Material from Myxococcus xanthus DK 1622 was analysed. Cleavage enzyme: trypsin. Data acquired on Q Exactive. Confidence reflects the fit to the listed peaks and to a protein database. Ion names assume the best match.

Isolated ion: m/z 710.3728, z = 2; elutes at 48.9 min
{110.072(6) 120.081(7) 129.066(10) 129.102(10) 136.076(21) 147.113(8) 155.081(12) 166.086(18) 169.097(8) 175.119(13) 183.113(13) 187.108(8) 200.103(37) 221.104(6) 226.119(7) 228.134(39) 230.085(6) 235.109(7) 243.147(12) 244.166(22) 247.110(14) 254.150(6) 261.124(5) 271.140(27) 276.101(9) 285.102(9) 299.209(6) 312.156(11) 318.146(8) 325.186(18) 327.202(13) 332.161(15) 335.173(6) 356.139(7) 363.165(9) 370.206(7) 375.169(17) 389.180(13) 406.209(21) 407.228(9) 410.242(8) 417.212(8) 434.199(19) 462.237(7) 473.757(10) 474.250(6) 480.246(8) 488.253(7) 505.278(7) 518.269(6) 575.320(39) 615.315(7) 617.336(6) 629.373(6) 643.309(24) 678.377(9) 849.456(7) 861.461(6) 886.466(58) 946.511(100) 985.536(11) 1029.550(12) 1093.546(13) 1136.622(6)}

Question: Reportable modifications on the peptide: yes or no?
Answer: The answer is yes: oxidation on M5.

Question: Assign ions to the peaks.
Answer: 129.066 b2, 136.076 imm. Y, 175.119 y1, 228.134 b3, 299.209 a4, 318.146 internal PGY, 327.202 b4, 410.242 b5-CH4SO, 417.212 internal PGYV, 473.757 y9++, 629.373 y6, 678.377 precursor-CH4SO++, 849.456 y8, 946.511 y9, 1029.550 y10-CH4SO, 1093.546 y10

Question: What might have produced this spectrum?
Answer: GAVVM(+15.99)PGYVNIGAR - 90%
Looks chimeric with: AGAAYVPVDPAYPK, 2+, precursor 709.87. Ions: 147.113 y1, 200.103 b3, 244.166 y2, 271.140 b4, 407.228 y3, 575.320 y5, 886.466 y8, 985.536 y9